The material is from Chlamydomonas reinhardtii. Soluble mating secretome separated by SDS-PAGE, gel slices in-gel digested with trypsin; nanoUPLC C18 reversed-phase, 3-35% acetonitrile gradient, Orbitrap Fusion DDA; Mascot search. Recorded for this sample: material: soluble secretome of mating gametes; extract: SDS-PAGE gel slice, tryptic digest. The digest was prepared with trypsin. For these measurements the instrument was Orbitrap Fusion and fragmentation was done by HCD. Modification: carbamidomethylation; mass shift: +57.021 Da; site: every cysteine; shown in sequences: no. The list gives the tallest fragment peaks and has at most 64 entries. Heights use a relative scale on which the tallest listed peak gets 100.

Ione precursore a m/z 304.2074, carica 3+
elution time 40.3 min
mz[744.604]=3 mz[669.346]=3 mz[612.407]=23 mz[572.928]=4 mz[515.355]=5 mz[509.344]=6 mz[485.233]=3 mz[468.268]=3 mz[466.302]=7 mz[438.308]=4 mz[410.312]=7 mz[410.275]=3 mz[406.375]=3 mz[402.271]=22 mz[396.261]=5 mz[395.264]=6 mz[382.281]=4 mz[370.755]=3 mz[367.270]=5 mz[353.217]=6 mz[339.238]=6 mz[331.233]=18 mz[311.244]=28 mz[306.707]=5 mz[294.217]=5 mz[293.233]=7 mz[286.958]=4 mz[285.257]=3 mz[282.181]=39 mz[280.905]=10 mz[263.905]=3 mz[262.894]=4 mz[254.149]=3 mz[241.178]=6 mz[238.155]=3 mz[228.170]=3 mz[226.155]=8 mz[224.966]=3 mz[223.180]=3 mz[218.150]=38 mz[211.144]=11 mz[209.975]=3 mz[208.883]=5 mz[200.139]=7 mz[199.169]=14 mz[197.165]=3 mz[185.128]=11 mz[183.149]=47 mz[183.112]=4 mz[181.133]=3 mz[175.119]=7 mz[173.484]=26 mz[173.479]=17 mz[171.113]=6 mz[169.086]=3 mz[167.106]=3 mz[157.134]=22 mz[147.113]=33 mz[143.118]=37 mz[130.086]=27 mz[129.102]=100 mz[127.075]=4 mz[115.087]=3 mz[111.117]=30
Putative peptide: AVKPIALAK
Confidence in the match: 99%
Mods: none | Chemical formula: C43H79N11O10 | Theoretical neutral mass: 909.6011 Da | Error: -0.8 ppm | Explained intensity: 53% | Cleavages seen: 7 of 8 | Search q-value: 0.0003 | Source protein: dihydropyrimidine dehydrogenase (NADP(+)) (CHLRE_13g578750v5, A0A2K3D064) | Protein's organism: Chlamydomonas reinhardtii | Observed mass: 909.600 Da
Assignments:
129.102	y(1)-H2O
282.181	b(3)-NH3
218.150	y(2)
143.118	a(2)
147.113	y(1)
130.086	y(1)-NH3
612.407	y(6)
402.271	y(4)
331.233	y(3)
200.139	y(2)-H2O
466.302	internal PIALA
171.113	b(2)
395.264	internal PIAL
339.238	internal KPI
509.344	b(5)
396.261	b(4)
306.707	y(6)++
515.355	y(5)
438.308	internal VKPI
370.755	y(7)++
410.275	internal KPIA